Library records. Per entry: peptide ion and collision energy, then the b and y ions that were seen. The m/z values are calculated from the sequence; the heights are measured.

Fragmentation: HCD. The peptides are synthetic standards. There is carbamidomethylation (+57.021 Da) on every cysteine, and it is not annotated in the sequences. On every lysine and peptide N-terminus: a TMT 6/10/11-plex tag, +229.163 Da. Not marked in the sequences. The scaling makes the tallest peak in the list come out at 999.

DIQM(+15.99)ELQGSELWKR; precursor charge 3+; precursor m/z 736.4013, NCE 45
```text
175.119 ... 350 = y1
266.692 ... 20 = y2^2
345.197 ... 999 = b1
359.732 ... 30 = y3^2
416.274 ... 110 = y4^2
458.281 ... 480 = b2
480.795 ... 40 = y5^2
524.311 ... 20 = y6^2
532.377 ... 50 = y2
552.822 ... 40 = y7^2
586.340 ... 609 = b3
616.851 ... 30 = y8^2
673.393 ... 80 = y9^2
718.456 ... 50 = y3
733.375 ... 40 = b4
737.914 ... 30 = y10^2
831.540 ... 80 = y4
862.418 ... 70 = b5
960.583 ... 30 = y5
975.502 ... 10 = b6
1047.615 ... 40 = y6
1104.636 ... 180 = y7
1232.695 ... 80 = y8
1345.779 ... 60 = y9
1474.822 ... 30 = y10
```

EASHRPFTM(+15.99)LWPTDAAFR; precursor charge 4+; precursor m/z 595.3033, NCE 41
```text
175.119 ... 340 = y1
303.170 ... 20 = b6^3
322.187 ... 60 = y2
352.193 ... 40 = b7^3
359.213 ... 100 = b1
385.875 ... 80 = b8^3
389.198 ... 70 = y7^2
393.224 ... 80 = y3
405.725 ... 140 = b5^2
430.250 ... 60 = b2
434.887 ... 40 = b9^3
454.251 ... 20 = b6^2
464.262 ... 659 = y4
517.282 ... 70 = b3
527.785 ... 120 = b7^2
534.608 ... 20 = b11^3
578.309 ... 410 = b8^2
579.289 ... 270 = y5
651.827 ... 589 = b9^2
680.336 ... 230 = y6
708.369 ... 100 = b10^2
777.389 ... 999 = y7
```

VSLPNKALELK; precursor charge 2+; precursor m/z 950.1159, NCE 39
```text
329.239 ... 549 = b1
376.276 ... 529 = y1
416.271 ... 999 = b2
489.360 ... 410 = y2
529.355 ... 599 = b3
549.358 ... 60 = b6^2
580.394 ... 50 = y6^2
584.876 ... 80 = b7^2
618.402 ... 190 = y3
626.407 ... 30 = b4
637.416 ... 20 = y7^2
641.418 ... 80 = b8^2
685.942 ... 569 = y8^2
705.940 ... 180 = b9^2
731.486 ... 160 = y4
740.450 ... 80 = b5
742.484 ... 110 = y9^2
762.482 ... 40 = b10^2
786.000 ... 190 = y10^2
802.524 ... 180 = y5
1097.708 ... 110 = b6
1159.781 ... 40 = y6
1168.745 ... 100 = b7
1273.824 ... 30 = y7
1281.829 ... 80 = b8
1370.877 ... 310 = y8
1410.872 ... 140 = b9
1483.961 ... 30 = y9
1523.956 ... 50 = b10
1570.993 ... 70 = y10
```

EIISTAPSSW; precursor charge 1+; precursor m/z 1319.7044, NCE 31
```text
205.097 ... 20 = y1
292.129 ... 50 = y2
359.213 ... 390 = b1
379.161 ... 10 = y3
472.297 ... 759 = b2
476.214 ... 230 = y4
547.251 ... 60 = y5
585.381 ... 799 = b3
672.413 ... 599 = b4
773.461 ... 909 = b5
844.498 ... 999 = b6
941.551 ... 20 = b7
1028.583 ... 90 = b8
1115.615 ... 80 = b9
```

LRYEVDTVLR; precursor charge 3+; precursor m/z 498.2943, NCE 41
```text
175.119 ... 839 = y1
250.181 ... 200 = b2^2
288.203 ... 160 = y2
331.713 ... 20 = b3^2
343.254 ... 140 = b1
387.271 ... 110 = y3
396.234 ... 250 = b4^2
445.768 ... 50 = b5^2
488.319 ... 599 = y4
499.355 ... 10 = b2
503.282 ... 999 = b6^2
553.806 ... 280 = b7^2
575.814 ... 20 = y9^2
603.346 ... 460 = y5
659.882 ... 50 = b9^2
702.414 ... 200 = y6
791.461 ... 30 = b4
831.457 ... 110 = y7
890.530 ... 20 = b5
994.520 ... 130 = y8
1005.557 ... 170 = b6
1106.604 ... 80 = b7
```

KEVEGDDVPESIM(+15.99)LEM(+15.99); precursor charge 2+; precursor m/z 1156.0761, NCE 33
```text
166.053 ... 230 = y1
295.096 ... 200 = y2
408.180 ... 160 = y3
555.215 ... 190 = y4
587.428 ... 130 = b1
665.866 ... 579 = b8^2
668.299 ... 30 = y5
714.393 ... 90 = b9^2
716.471 ... 150 = b2
755.331 ... 10 = y6
778.914 ... 320 = b10^2
815.539 ... 110 = b3
822.430 ... 480 = b11^2
878.972 ... 230 = b12^2
944.582 ... 160 = b4
952.490 ... 350 = b13^2
981.427 ... 150 = y8
1001.603 ... 40 = b5
1009.032 ... 80 = b14^2
1073.553 ... 90 = b15^2
1116.630 ... 200 = b6
1231.657 ... 999 = b7
1330.725 ... 719 = b8
1427.778 ... 10 = b9
1556.821 ... 90 = b10
1643.853 ... 50 = b11
1756.937 ... 20 = b12
```

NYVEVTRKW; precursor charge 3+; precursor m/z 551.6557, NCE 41
```text
205.097 ... 30 = y1
344.213 ... 509 = b1
410.256 ... 20 = y4^2
459.790 ... 180 = y5^2
507.276 ... 909 = b2
524.311 ... 40 = y6^2
546.306 ... 130 = b7^2
562.355 ... 410 = y2
573.845 ... 50 = y7^2
606.345 ... 549 = b3
655.377 ... 330 = y8^2
735.387 ... 999 = b4
819.504 ... 40 = y4
834.456 ... 130 = b5
918.572 ... 40 = y5
935.504 ... 90 = b6
1047.615 ... 70 = y6
1146.683 ... 30 = y7
```